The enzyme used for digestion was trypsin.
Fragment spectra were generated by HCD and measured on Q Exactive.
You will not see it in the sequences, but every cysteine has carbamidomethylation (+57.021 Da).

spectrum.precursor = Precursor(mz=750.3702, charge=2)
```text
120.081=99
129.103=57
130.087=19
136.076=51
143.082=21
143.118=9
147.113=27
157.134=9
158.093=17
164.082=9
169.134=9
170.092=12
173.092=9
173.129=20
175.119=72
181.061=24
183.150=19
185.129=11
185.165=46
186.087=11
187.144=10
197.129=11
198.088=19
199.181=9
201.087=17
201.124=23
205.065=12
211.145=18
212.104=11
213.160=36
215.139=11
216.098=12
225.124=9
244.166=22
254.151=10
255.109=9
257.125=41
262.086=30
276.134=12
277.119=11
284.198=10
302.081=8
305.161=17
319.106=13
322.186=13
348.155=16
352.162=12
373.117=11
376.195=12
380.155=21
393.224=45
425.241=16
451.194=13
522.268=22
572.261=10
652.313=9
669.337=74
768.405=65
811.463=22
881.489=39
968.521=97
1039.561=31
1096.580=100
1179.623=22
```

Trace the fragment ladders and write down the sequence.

The neutral mass is 1498.726 Da for the 2+ precursor at m/z 750.3702.

Take water plus a proton (19.018) as the start and read the y series from the C-terminus:
y1 175.119: +156.101 = R
y2 322.186: +147.067 = F
y3 393.224: +71.038 = A
y4 522.268: +129.044 = E
y5 669.337: +147.069 = F
y6 768.405: +99.068 = V
y7 881.489: +113.084 = L/I
y8 968.521: +87.032 = S
y9 1039.561: +71.040 = A
y10 1096.580: +57.019 = G
End of the y ladder to MH+: 403.15 = unidentified residues

b ions read from the N-terminal end; the starting point is a proton (1.007):
b2 143.082: +142.075 = a gap consistent with A + A
b3 257.125: +114.043 = N

Given the precursor mass, the b ion at 257.125 and the y ion at 1096.580 break bonds that are 147.04 apart: M(+15.99)

Reading, N- to C-terminus: [142.075]NM(ox)GASLVFEAFR (unresolved stretches are given as masses). Each L may be isoleucine.

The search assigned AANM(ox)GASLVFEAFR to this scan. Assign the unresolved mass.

AA accounts for the 142.075 gap (calc. 142.074).
The whole peptide comes to 1498.724 Da, against 1498.726 measured.

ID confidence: very strong
What each peak is: 175.119: y1, 322.186: y2, 393.224: y3, 522.268: y4, 669.337: y5, 768.405: y6, 881.489: y7, 968.521: y8, 1039.561: y9, 1096.580: y10, 143.082: b2, 257.125: b3, 158.093: y1-NH3, 305.161: y2-NH3, 376.195: y3-NH3, 652.313: y5-NH3, 1179.623: y11-CH4SO, 173.092: internal EA-CO, 173.129: internal SL-CO, 185.165: internal LV-CO, 186.087: internal AN, 198.088: internal GAS-H2O, 201.087: internal EA, 201.124: internal SL, 205.065: internal M(ox)G, 213.160: internal LV, 216.098: internal GAS, 262.086: internal NM(ox), 277.119: internal FE, 319.106: internal NM(ox)G, 348.155: internal FEA, 120.081: Imm-F